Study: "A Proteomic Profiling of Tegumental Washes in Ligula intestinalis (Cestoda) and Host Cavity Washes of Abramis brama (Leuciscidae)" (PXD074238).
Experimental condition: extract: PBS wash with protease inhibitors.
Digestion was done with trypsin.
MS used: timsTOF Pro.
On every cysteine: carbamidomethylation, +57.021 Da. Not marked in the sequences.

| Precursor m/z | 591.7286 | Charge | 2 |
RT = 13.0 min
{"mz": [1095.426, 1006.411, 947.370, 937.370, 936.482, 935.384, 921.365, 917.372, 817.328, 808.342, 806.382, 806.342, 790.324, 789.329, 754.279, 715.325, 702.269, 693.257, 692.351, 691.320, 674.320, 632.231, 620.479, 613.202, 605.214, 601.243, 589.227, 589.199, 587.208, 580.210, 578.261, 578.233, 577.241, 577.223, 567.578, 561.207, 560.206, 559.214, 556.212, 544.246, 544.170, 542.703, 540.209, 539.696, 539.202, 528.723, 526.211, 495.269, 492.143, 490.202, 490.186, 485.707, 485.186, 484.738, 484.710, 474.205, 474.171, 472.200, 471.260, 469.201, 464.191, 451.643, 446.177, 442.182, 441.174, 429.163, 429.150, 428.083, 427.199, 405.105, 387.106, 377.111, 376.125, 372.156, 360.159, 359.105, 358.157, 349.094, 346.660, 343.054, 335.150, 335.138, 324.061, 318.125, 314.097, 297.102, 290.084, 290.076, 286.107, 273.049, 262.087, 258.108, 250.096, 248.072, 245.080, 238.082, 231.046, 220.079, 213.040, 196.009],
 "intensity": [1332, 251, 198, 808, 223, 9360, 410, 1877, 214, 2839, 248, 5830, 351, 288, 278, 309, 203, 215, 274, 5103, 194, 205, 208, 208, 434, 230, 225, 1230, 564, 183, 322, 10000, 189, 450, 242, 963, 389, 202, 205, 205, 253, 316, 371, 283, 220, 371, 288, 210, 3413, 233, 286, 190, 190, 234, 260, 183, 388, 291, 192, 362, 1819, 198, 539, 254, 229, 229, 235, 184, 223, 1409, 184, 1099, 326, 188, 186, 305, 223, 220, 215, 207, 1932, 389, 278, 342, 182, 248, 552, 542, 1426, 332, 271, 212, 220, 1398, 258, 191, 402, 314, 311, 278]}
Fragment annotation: 335.150 (y_2) | 464.191 (y_3) | 578.233 (y_4) | 691.320 (y_5) | 806.342 (y_6) | 935.384 (y_7) | 1095.426 (y_8) | 248.072 (b_2) | 377.111 (b_3) | 492.143 (b_4) | 605.214 (b_5) | 318.125 (y_2-NH3) | 446.177 (y_3-H2O) | 561.207 (y_4-NH3) | 789.329 (y_6-NH3) | 917.372 (y_7-H2O) | 539.202 (y_8-H2O++) | 539.696 (y_8-NH3++) | 359.105 (b_3-H2O) | 587.208 (b_5-H2O) | 220.079 (a_2) | 405.105 (int. CED) | 472.200 (int. EDIN)
Best match: SCEDINECR - 0.99
Mods: only the fixed ones
Molecular formula: C43H71N15O20S2
Mass error: -1.2 ppm
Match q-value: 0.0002
Measured neutral mass: 1181.443 Da
Residues whose order the peaks leave open: C8-R9